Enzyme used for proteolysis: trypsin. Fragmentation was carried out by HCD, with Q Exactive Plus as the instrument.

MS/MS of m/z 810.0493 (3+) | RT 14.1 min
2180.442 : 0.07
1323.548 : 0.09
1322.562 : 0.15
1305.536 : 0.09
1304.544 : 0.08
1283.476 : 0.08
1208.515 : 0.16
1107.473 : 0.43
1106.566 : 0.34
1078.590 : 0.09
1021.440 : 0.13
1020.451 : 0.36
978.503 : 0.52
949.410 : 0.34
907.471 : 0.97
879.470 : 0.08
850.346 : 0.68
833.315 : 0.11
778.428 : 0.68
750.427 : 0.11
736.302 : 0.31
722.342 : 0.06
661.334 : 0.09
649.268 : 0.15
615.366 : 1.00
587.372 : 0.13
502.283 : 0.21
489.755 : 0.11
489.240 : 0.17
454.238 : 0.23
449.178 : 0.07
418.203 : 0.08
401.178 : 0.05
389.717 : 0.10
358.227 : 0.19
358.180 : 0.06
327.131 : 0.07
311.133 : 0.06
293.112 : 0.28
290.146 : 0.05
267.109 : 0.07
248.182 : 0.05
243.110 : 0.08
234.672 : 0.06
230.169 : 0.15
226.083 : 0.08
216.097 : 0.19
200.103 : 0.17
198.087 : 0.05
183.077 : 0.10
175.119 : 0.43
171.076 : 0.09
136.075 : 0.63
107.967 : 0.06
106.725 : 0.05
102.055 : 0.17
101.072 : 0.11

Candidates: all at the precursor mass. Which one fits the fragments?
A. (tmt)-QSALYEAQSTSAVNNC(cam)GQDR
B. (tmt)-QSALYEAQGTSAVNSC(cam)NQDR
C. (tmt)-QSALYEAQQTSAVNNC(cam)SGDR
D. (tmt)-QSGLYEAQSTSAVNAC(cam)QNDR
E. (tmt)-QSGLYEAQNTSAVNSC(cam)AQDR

The peptide is (tmt)-QSGLYEAQNTSAVNSC(cam)AQDR (E). Matched b and y fragment ions: 4 for A, 4 for B, 3 for C, 10 for D and 18 for E.

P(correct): 99%
Ion assignments: immonium Q (101.072), immonium E (102.055), immonium Y (136.075), y1 (175.119), int. NT-H2O (198.087), int. AQ (200.103), int. NT (216.097), cleaved tag (230.169), int. QN (243.110), y2 (290.146), int. YE (293.112), b1 (358.227), y3-NH3 (401.178), y3 (418.203), y4 (489.240), b3 (502.283), a4 (587.372), b4 (615.366), y5 (649.268), y6 (736.302), b5 (778.428), y7-NH3 (833.315), y7 (850.346), a6 (879.470), b6 (907.471), y8 (949.410), b7 (978.503), y9 (1020.451), b8 (1106.566), y10 (1107.473), y12-NH3 (1305.536), y12 (1322.562)